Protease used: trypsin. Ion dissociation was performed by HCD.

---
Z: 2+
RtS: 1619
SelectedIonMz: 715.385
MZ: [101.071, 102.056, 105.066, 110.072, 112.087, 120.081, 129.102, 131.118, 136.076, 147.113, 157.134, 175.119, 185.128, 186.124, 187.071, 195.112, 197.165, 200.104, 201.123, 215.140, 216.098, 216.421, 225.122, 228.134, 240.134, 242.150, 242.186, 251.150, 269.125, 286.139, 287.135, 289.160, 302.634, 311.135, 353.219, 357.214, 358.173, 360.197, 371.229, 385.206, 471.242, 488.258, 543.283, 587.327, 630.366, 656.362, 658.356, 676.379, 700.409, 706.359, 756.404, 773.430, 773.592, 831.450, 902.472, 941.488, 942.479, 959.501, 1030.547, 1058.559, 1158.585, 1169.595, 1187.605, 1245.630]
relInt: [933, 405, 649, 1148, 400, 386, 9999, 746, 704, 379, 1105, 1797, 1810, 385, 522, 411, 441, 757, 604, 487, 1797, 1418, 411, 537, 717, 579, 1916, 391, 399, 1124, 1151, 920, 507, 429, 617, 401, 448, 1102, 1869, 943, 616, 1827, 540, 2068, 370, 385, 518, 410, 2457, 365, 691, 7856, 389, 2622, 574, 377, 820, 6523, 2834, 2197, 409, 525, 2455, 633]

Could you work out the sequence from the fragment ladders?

At charge 2+, a precursor m/z of 715.385 gives a neutral mass of 1428.755 Da.

y ions, from the C-terminus, starting at water plus a proton (19.018):
y1 175.119: +156.101 = R
y? 289.160: +114.041 = tentatively N, or G + G
y? 360.197: +71.037 = A
y? 488.258: +128.061 = Q
y? 587.327: +99.069 = V
y? 700.409: +113.082 = L/I
y? 831.450: +131.041 = M
y? 959.501: +128.051 = Q
y? 1030.547: +71.046 = A
y? 1245.630: +215.083 = a gap, perhaps N + T, or Q + S
From the last y ion to the whole peptide (MH+): 184.13 = a gap, perhaps A + L/I

Sequence with mass gaps: {184.13}{215.083}AQMLVQA{114.041}R. Leu and Ile weigh the same, so both are written L.

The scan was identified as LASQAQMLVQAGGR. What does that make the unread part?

LA weighs 184.121, for the gap of 184.13.
SQ weighs 215.091, for the gap of 215.083.
GG weighs 114.043, for the gap of 114.041.
Peptide mass: 1428.751 Da (calculated).

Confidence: almost certain
Fragment annotation:
175.119 y1
289.160 y3
360.197 y4
488.258 y5
587.327 y6
700.409 y7
831.450 y8
959.501 y9
1030.547 y10
1245.630 y12
185.128 b2
942.479 y9-NH3
157.134 a2
269.125 int. ASQ-H2O
287.135 int. ASQ
358.173 int. ASQA
101.071 Imm-Q
112.087 Imm-R-NH3